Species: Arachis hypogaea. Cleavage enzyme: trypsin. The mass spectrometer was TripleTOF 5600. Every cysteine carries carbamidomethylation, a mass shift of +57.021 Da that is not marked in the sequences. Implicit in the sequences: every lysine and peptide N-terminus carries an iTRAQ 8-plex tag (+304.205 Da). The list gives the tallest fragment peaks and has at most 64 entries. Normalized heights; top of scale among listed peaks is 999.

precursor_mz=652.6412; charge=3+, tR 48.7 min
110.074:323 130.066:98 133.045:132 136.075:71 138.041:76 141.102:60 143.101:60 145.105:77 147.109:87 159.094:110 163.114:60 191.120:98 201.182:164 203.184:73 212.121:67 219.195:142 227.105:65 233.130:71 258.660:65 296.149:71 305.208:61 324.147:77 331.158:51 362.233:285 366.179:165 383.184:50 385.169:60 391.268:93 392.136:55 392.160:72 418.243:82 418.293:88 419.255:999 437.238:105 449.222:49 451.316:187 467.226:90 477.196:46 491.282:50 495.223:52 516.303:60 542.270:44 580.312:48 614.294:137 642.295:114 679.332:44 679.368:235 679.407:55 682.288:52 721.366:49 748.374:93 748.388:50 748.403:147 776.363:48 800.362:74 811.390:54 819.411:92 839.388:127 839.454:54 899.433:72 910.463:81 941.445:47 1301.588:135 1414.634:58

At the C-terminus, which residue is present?
S, serine.

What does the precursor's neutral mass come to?
1954.902 Da, the result of (m/z minus 1.00728) times 3.

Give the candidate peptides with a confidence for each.
GGPYCAFEDLHWLS - confident

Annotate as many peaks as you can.
419.255 (b_2), 110.074 (imm(H)), 362.233 (b_1), 679.368 (b_4), 366.179 (int(DLH)), 1301.588 (b_9), 839.388 (b_5), 159.094 (imm(W)), 899.433 (y_7), 136.075 (imm(Y)), 516.303 (b_3), 1414.634 (b_10), 776.363 (b_11++), 542.270 (y_4)